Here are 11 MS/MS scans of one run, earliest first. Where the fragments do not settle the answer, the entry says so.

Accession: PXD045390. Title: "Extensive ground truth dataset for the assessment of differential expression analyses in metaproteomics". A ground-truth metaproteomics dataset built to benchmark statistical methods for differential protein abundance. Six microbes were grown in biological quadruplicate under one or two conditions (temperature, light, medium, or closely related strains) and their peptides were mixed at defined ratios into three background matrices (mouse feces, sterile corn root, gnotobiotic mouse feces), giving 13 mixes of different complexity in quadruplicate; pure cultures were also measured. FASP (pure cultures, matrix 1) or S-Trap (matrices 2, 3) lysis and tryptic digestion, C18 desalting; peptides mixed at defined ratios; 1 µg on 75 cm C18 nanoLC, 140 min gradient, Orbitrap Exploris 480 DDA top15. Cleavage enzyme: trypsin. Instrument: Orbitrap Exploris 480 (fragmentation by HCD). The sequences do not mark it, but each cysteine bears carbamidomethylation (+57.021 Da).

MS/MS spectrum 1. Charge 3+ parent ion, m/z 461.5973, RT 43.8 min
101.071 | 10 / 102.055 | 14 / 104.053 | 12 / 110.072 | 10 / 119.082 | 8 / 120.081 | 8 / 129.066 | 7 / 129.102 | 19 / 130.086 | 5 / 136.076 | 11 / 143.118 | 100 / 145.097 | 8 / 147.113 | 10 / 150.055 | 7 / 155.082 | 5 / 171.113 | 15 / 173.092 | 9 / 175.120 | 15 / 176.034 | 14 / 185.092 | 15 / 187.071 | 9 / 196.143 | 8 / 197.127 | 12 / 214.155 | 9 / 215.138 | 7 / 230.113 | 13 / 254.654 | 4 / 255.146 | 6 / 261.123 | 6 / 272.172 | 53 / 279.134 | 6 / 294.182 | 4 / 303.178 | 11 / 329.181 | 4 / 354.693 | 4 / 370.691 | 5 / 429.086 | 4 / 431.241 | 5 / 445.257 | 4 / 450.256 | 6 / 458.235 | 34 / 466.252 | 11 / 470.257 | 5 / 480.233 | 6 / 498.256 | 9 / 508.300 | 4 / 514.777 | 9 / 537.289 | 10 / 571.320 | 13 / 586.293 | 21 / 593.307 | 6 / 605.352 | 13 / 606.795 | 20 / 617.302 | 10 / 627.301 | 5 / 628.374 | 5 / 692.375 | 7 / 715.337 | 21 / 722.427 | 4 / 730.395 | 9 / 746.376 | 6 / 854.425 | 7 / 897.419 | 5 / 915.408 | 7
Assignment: QILEEVKDRPR
Match confidence: secure
Next best: none in contention
Modifications: none; Calculated mass: 1381.7678 Da; Neutral mass: 1381.770 Da
Annotated peaks: y2 (272.172), y1 (175.120), Imm-E (102.055), y9^2+ (571.320), a1 (101.071), a2 (214.155), y8^2+ (514.777), y2-NH3 (255.146), y7^2+ (450.256)

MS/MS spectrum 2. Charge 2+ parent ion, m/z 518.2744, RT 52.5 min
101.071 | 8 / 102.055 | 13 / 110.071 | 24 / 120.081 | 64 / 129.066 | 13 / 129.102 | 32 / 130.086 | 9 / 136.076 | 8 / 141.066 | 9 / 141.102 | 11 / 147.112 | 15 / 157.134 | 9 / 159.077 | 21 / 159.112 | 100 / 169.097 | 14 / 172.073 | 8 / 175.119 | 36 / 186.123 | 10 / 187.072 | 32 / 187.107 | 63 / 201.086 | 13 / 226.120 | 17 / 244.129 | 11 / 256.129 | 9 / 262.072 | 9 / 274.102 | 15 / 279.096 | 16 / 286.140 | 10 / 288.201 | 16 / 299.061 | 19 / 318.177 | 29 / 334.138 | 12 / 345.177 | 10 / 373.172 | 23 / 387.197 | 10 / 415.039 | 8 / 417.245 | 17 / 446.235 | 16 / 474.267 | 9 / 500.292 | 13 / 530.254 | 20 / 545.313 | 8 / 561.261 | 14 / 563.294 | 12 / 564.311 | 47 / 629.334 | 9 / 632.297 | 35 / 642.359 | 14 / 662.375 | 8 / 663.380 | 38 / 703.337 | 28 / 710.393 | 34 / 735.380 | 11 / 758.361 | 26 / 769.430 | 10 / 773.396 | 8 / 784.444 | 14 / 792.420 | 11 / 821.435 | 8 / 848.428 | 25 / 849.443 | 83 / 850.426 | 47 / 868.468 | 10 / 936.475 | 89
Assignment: VSGEVFVNGK
Match confidence: secure
Next best: none in contention
Modifications: none; Calculated mass: 1034.5397 Da; Neutral mass: 1034.534 Da
Annotated peaks: a2 (159.112), y9 (936.475), y8 (849.443), Imm-F (120.081), b2 (187.107), y5 (564.311), y6 (663.380), y1-H2O (129.102), y3 (318.177), b4 (373.172), b3-H2O (226.120), y4 (417.245), internal SGE (274.102), y1 (147.112), b2-H2O (169.097), Imm-E (102.055), b3 (244.129), y7 (792.420), internal GEV (286.140), y2-H2O (186.123), a4 (345.177), y1-NH3 (130.086), internal NG (172.073)
Probable second peptide in the scan: GEFAADVGDR, 2+, precursor 518.74. Ions: y1 (175.119), b2 (187.072), b3 (334.138), y4 (446.235), y5 (561.261), y6 (632.297), y7 (703.337)

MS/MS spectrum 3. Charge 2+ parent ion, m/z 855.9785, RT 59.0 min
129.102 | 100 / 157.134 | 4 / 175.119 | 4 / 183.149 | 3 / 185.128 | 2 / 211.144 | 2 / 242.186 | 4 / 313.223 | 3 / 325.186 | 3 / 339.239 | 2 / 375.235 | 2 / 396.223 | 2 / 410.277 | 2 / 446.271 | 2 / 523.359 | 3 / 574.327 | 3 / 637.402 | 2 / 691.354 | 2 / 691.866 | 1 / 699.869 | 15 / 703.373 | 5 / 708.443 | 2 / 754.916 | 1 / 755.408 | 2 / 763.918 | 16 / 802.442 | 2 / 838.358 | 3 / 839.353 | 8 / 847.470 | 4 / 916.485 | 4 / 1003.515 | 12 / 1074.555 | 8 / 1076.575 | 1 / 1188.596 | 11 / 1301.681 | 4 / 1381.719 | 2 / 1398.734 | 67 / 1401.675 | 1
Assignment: ALKPLNASNVEQATVR
Match confidence: secure
Next best: none in contention
Modifications: none; Calculated mass: 1709.9424 Da; Neutral mass: 1709.942 Da
Annotated peaks: y13 (1398.734), y14^2+ (763.918), y13^2+ (699.869), y9 (1003.515), y11 (1188.596), y10 (1074.555), y6 (703.373), a2 (157.134), precursor-NH3^2+ (847.470), y1 (175.119), y12 (1301.681), internal LK (242.186), y8 (916.485), b3 (313.223), y5 (574.327), internal PL-CO (183.149), b5 (523.359), internal PLN (325.186), y14-NH3^2+ (755.408), b2 (185.128), internal PL (211.144), b7 (708.443), internal PLNA (396.223), y4 (446.271), y7 (802.442), b4 (410.277), y13-NH3^2+ (691.354), internal LKP (339.239), y3 (375.235), b6 (637.402), y14-H2O^2+ (754.916)

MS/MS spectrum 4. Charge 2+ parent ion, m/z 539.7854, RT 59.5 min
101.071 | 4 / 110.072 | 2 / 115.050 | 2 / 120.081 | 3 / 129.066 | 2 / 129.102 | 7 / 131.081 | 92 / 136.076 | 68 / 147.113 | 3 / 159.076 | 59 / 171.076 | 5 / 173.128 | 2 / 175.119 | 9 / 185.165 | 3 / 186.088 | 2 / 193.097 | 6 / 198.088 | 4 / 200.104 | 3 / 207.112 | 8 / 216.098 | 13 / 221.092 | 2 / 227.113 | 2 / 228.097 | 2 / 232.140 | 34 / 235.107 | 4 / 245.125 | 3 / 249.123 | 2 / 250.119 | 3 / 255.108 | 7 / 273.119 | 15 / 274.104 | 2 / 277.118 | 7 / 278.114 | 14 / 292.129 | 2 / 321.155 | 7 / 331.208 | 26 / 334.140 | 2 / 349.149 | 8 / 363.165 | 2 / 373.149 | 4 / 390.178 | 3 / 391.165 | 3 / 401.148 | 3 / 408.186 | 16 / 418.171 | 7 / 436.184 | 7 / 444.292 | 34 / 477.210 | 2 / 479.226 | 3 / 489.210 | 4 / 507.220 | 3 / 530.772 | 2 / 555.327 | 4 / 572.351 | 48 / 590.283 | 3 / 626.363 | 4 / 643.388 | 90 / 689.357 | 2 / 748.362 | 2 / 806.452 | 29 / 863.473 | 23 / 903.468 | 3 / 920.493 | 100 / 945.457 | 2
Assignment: SAGGYAQLVGR
Match confidence: secure
Next best: none in contention
Modifications: none; Calculated mass: 1077.5567 Da; Neutral mass: 1077.556 Da
Annotated peaks: y9 (920.493), a2 (131.081), y6 (643.388), Imm-Y (136.076), b2 (159.076), y5 (572.351), y2 (232.140), y4 (444.292), y7 (806.452), y3 (331.208), y8 (863.473), a5 (408.186), b4 (273.119), internal GGY (278.114), b3 (216.098), y1 (175.119), internal AGGY (349.149), internal YA-CO (207.112), b5-H2O (418.171), b4-H2O (255.108), b5 (436.184), internal GY-CO (193.097), internal YA (235.107), y5-NH3 (555.327), y6-NH3 (626.363), b3-H2O (198.088), Imm-Q (101.071), b6-H2O (489.210), internal AQ (200.104), y9-NH3 (903.468), a4 (245.125), b6 (507.220), a6 (479.226), internal GY (221.092), internal AG (129.066), b8 (748.362), internal AGG (186.088), internal GG (115.050), internal GYA (292.129), internal YAQ (363.165)

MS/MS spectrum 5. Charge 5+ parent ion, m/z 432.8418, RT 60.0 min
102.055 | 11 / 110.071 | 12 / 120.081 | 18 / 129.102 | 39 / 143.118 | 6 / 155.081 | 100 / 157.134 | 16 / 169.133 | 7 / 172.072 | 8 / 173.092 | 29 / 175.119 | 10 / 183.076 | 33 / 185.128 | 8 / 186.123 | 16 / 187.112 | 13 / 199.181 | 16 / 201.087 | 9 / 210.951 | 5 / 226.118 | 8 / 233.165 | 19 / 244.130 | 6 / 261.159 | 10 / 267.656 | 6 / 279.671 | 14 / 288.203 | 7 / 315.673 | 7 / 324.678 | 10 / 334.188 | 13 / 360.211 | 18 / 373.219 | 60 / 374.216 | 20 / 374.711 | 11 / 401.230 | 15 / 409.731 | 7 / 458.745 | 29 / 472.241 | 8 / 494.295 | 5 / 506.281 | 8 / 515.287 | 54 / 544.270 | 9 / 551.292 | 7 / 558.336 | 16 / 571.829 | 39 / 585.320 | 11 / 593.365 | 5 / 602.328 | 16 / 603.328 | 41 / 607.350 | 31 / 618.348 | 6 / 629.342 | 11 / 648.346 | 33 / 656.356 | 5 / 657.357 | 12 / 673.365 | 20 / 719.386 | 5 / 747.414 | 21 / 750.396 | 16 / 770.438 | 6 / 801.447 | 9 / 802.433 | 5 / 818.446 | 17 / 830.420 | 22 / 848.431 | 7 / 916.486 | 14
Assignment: EAPVHLSNVAIIDKDGKPTR
Match confidence: secure
Next best: none in contention
Modifications: none; Calculated mass: 2159.1699 Da; Protein: Large ribosomal subunit protein uL24 (rplX, Q1MID0); Neutral mass: 2159.173 Da
Annotated peaks: y3 (373.219), y9^2+ (515.287), y10^2+ (571.829), internal PVHLSN (648.346), b2-H2O (183.076), y11^2+ (607.350), a2 (173.092), y8^2+ (458.745), b8-H2O (830.420), y6 (673.365), y5 (558.336), internal AI-CO (157.134), internal GK (186.123), y7^2+ (401.230), y8 (916.486), y5^2+ (279.671), y3^2+ (187.112), internal PVH (334.188), Imm-H (110.071), a1 (102.055), b6-H2O (629.342), y1 (175.119), y7 (801.447), b2 (201.087), internal AI (185.128), internal IDKD (472.241), y9-H2O^2+ (506.281), b8 (848.431), internal DK (244.130)

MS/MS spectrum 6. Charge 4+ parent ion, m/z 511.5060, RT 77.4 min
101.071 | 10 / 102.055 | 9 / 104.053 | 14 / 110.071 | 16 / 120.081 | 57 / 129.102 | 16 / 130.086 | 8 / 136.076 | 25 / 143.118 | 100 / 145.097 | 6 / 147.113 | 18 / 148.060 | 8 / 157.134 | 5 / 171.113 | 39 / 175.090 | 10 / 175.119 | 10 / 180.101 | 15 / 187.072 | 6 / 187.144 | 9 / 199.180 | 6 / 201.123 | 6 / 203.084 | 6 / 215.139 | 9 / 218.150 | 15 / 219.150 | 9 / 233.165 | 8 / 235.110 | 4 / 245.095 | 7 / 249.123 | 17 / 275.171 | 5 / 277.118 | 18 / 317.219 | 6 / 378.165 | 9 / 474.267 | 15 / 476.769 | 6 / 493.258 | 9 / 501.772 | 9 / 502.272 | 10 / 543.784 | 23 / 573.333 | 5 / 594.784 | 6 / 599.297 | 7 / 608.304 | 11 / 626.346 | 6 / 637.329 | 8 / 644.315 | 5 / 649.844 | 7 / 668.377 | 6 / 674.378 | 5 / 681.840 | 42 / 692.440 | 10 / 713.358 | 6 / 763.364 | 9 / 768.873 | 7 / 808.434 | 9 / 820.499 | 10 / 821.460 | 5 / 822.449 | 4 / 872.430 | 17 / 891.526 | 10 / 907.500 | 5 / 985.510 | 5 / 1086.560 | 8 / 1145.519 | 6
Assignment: LM(ox)VFPHDIEYEQHLAGK
Match confidence: uncertain
Next best: none in contention
Neutral mass: 2041.995 Da
Annotated peaks: Imm-F (120.081), Imm-Y (136.076), y1 (147.113), Imm-H (110.071), y1-H2O (129.102), Imm-M (104.053), Imm-Q (101.071), Imm-E (102.055), y1-NH3 (130.086), y13^2+ (768.873), y3 (275.171)
Probable second peptide in the scan: AVFETLGM(ox)HDVVAK, 3+, precursor 511.60. Ions: b2 (171.113), y2 (218.150), y3 (317.219), y6 (668.377), y8 (872.430), y9 (985.510), y10 (1086.560)

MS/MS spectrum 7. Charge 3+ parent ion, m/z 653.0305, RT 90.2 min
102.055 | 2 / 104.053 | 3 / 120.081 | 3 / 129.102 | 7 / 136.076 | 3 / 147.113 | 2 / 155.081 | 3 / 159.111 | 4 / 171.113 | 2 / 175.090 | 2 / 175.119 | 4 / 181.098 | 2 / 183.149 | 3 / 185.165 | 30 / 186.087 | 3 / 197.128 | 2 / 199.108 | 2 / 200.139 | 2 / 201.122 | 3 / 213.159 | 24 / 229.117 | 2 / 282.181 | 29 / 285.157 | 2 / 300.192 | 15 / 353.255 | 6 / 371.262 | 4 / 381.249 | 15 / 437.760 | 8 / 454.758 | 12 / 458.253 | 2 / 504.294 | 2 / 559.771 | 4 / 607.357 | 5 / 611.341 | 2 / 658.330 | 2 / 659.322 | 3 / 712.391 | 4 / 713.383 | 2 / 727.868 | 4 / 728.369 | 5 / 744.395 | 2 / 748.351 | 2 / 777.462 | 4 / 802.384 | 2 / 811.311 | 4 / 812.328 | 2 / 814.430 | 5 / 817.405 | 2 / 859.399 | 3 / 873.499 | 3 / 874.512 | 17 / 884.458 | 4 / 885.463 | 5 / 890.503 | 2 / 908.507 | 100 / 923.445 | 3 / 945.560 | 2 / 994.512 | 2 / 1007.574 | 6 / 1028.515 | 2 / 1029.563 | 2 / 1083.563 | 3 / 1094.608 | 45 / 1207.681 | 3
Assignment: KEVELNTPTAPGIYLGVR
Match confidence: probable
Next best: none in contention
Modifications: none; Calculated mass: 1956.0680 Da; Neutral mass: 1956.070 Da
Annotated peaks: y8 (874.512), y8^2+ (437.760), y5 (607.357), b7 (814.430), y7 (777.462), y1 (175.119), b10 (1083.563), Imm-Y (136.076), b6 (713.383), y9 (945.560), y10-NH3 (1029.563), Imm-E (102.055), b9-H2O (994.512)
Probable second peptide in the scan: VLSVPVTYTSLK, 2+, precursor 653.88. Ions: y1 (147.113), b2 (213.159), b3 (300.192), y5 (611.341), y6 (712.391), y8 (908.507), y9 (1007.574), y10 (1094.608)

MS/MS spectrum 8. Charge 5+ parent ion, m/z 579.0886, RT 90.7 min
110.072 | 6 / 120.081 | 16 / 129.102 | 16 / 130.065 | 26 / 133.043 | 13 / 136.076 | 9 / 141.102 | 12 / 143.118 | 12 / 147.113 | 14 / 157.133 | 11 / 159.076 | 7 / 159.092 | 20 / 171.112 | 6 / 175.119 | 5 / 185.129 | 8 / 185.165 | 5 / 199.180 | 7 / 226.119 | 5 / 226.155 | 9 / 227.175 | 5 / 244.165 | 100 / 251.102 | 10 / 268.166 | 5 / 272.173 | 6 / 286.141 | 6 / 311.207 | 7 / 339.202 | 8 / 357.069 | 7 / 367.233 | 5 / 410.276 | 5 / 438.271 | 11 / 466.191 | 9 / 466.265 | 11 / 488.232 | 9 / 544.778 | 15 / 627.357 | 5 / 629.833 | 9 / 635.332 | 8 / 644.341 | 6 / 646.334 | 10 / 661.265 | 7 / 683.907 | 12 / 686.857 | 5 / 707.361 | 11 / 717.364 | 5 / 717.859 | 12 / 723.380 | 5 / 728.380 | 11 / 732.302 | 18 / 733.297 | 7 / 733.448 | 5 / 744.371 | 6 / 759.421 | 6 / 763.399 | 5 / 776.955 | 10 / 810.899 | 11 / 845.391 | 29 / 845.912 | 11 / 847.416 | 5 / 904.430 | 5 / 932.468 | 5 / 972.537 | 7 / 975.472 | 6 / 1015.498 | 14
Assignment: APGLVGAAIDHPSTWCGIIADGHHVDPK
Match confidence: probable
Next best: none in contention
Modifications: only the fixed ones; Calculated mass: 2890.4184 Da; Neutral mass: 2890.407 Da
Annotated peaks: y2 (244.165), Imm-W (159.092), y1-H2O (129.102), y10^2+ (544.778), y1 (147.113), Imm-C(cam) (133.043), a2 (141.102), b15-H2O^2+ (728.380), b17^2+ (845.912), b5 (438.271), y9^2+ (488.232), y2-H2O (226.155), y12^2+ (629.833), b14-H2O^2+ (635.332), b4 (339.202), a4 (311.207), y9 (975.472), b14^2+ (644.341), internal PST (286.141), Imm-H (110.072), internal PGL (268.166), internal PGLV (367.233), y8 (904.430), a5 (410.276), b3 (226.119)

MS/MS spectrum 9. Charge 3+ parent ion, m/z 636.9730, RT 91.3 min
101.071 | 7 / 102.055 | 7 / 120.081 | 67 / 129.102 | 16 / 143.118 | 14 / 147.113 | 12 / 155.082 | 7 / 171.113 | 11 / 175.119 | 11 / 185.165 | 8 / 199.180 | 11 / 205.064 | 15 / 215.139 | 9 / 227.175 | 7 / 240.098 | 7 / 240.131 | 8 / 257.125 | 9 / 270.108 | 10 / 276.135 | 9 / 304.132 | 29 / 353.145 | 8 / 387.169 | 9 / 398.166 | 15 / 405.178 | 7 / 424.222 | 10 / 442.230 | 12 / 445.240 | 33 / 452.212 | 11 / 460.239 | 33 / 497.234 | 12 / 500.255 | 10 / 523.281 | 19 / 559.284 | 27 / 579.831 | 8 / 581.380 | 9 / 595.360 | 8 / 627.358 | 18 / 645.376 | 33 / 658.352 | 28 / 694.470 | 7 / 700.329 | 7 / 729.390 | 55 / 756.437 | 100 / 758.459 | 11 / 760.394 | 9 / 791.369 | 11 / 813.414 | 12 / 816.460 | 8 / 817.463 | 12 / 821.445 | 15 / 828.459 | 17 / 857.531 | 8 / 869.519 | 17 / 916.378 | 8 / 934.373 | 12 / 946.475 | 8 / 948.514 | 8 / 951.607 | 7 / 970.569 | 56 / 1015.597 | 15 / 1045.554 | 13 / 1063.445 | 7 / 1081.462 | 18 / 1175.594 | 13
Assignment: IGDGDQFGSGFVAVNPNSK
Match confidence: probable
Next best: none in contention
Modifications: none; Calculated mass: 1907.9014 Da; Neutral mass: 1907.897 Da
Annotated peaks: Imm-F (120.081), y7 (729.390), y4 (445.240), y6 (658.352), y5 (559.284), b11 (1081.462), y8 (828.459), y1-H2O (129.102), a2 (143.118), y1 (147.113), b2 (171.113), b10-H2O (916.378), b11-H2O (1063.445), Imm-Q (101.071)
Probable second peptide in the scan: QQSAVIPLLM(ox)R, 2+, precursor 636.36. Ions: y1 (175.119), b2 (257.125), y5 (645.376), y6 (758.459), y7 (857.531), y9 (1015.597)

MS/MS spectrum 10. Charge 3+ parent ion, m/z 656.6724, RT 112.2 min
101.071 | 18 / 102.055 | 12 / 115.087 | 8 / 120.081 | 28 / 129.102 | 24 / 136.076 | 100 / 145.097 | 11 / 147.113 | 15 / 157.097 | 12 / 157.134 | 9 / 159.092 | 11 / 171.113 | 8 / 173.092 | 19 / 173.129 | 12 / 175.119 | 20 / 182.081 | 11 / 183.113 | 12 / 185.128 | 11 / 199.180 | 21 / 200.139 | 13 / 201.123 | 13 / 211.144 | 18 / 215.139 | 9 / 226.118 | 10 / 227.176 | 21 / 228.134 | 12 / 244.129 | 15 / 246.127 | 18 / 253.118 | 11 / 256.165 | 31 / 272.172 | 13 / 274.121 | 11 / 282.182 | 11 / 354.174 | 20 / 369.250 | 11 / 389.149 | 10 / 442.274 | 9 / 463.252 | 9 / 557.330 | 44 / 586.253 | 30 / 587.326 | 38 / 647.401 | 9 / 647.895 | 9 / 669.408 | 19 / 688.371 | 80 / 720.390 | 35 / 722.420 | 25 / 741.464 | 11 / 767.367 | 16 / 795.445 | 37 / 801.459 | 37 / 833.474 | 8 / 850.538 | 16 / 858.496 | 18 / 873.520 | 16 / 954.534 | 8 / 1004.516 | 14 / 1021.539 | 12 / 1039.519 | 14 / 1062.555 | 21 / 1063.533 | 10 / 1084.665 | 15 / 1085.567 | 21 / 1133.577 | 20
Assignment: TAAFLLSDGAGYITGQNIR
Match confidence: probable
Next best: none in contention
Modifications: none; Calculated mass: 1967.0112 Da; Neutral mass: 1966.995 Da
Annotated peaks: Imm-Y (136.076), y6 (688.371), y5 (587.326), y7 (801.459), Imm-F (120.081), y1 (175.119), b2 (173.092), Imm-Q (101.071), b3 (244.129), b11 (1004.516), y9 (1021.539), a2 (145.097), b3-H2O (226.118)

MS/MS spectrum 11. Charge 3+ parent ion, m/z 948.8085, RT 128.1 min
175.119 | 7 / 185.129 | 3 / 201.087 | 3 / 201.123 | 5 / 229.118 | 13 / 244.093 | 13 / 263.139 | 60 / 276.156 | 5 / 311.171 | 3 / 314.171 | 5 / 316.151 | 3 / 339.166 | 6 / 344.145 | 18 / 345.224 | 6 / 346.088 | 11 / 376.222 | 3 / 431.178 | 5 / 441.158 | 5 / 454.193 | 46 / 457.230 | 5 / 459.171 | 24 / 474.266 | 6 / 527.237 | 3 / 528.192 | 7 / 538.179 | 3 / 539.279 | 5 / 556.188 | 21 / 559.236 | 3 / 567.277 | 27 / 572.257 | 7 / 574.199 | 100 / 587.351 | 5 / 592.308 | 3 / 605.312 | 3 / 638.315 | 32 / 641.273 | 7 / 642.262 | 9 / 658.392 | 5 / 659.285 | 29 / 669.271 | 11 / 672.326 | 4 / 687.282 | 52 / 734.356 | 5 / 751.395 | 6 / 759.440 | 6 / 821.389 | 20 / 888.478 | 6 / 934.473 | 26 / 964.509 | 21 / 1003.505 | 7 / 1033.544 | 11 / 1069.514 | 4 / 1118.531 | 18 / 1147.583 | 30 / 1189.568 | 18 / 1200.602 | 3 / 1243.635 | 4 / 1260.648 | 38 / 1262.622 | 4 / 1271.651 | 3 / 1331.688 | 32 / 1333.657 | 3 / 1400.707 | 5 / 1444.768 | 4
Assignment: SDIDQLNTSLLAEIAAADDETALEAVR
Match confidence: probable
Next best: none in contention
Modifications: none; Calculated mass: 2843.4036 Da; Neutral mass: 2843.404 Da
Annotated peaks: y11 (1189.568), y10 (1118.531), y1 (175.119), y9 (1003.505), y3 (345.224), y7 (759.440), y8 (888.478), y4 (474.266), b4 (431.178), y6 (658.392), y5 (587.351), b6 (672.326), b10-H2O (1069.514), b12 (1271.651), b3 (316.151), b11 (1200.602), b5 (559.236)